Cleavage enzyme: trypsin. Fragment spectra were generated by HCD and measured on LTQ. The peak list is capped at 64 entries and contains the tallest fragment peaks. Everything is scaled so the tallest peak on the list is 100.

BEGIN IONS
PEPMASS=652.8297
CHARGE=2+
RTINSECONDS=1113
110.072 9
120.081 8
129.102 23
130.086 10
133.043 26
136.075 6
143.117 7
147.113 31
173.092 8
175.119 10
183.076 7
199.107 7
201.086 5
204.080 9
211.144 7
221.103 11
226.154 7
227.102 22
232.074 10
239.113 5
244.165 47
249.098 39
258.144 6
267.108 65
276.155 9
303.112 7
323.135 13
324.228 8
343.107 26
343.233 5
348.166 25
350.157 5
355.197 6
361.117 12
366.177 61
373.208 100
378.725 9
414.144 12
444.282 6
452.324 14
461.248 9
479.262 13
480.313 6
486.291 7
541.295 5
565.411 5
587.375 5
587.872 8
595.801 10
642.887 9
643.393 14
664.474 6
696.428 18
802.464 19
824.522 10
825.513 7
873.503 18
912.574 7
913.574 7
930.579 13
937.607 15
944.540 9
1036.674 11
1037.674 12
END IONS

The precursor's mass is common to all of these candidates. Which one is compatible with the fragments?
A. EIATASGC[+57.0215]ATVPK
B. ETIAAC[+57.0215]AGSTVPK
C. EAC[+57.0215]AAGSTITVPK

The answer is EAC[+57.0215]AAGSTITVPK, option C.

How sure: 99%
Ions assigned: y1+ 147.113, y2+ 244.165, y3+ 343.233, y4+ 444.282, y8+ 802.464, y9+ 873.503, y10+ 944.540, b2+ 201.086, b3+ 361.117, y1-H2O+ 129.102, y1-NH3+ 130.086, y2-H2O+ 226.154, b2-H2O+ 183.076, b3-H2O+ 343.107, b4-H2O+ 414.144, a2+ 173.092, internal AC[+57.0215]A 303.112, Imm-C(cam) 133.043
Probably mixed in: EHVIKPIIPEK/2 at m/z 651.89, with b2+ 267.108, y2+ 276.155, b3+ 366.177, y3+ 373.208, b4+ 479.262, y4+ 486.291, y6+ 696.428, y7+ 824.522, b8+ 930.579, y8+ 937.607, y9+ 1036.674